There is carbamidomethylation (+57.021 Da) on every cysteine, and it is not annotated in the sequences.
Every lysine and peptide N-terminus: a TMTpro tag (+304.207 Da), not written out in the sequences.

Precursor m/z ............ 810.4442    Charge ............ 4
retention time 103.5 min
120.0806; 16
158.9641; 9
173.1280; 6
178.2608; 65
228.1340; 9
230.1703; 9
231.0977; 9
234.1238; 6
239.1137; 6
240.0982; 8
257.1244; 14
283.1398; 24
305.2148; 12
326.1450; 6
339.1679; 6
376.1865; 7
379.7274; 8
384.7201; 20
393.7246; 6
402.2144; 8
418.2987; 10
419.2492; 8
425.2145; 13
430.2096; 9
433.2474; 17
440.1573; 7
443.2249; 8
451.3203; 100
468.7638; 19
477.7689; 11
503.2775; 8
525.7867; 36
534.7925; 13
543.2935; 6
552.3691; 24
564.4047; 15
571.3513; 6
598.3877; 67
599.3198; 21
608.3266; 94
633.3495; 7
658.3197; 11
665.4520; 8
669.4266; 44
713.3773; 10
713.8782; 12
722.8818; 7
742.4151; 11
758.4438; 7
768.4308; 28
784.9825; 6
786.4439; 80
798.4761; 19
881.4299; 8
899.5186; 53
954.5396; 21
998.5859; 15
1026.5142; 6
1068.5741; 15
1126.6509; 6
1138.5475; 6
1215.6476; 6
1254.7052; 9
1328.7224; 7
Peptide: LH(ox)GGTPANFLDVGGGATVQQVTEAFK
Estimated confidence: 0.90
Other possibilities: -
Molecular formula: C132[13C]14H230N34[15N]4O44
Theoretical neutral mass: 3237.7279 Da
Error: +6.1 ppm
Bonds covered: 15 of 25
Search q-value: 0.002
Order not fixed by the main ion series: G3-T5, P6-A7, D11-V18
Marked peaks: {"Imm-F": 120.08, "VQ internal": 228.13, "TE internal": 231.10, "QQ internal": 257.12, "PAN internal": 283.14, "tag ion": 305.21, "FLD internal": 376.19, "b5-H2O++": 384.72, "b5++": 393.72, "b1": 418.30, "PANF internal": 430.21, "b6-H2O++": 433.25, "y1": 451.32, "b7-H2O++": 468.76, "b7++": 477.77, "b8-H2O++": 525.79, "b8++": 534.79, "PANFL internal": 543.29, "b2": 571.35, "y2": 598.39, "b9-H2O++": 599.32, "b9++": 608.33, "PANFLD internal": 658.32, "y3": 669.43, "b11-H2O++": 713.38, "b11-H2O++ isotope": 713.88, "a5": 758.44, "b5-H2O": 768.43, "b5": 786.44, "y4": 798.48, "y5": 899.52, "b7": 954.54, "y6": 998.59, "b8": 1068.57, "y7": 1126.65, "b9": 1215.65, "y8": 1254.71, "b10": 1328.72}

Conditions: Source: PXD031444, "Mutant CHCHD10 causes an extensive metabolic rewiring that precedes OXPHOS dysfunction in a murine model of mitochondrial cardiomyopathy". Taxonomy: Mus musculus. Experimental condition: material: heart. The protease here was trypsin. The fragmentation method was HCD, and the measurements were made on Orbitrap Fusion Lumos.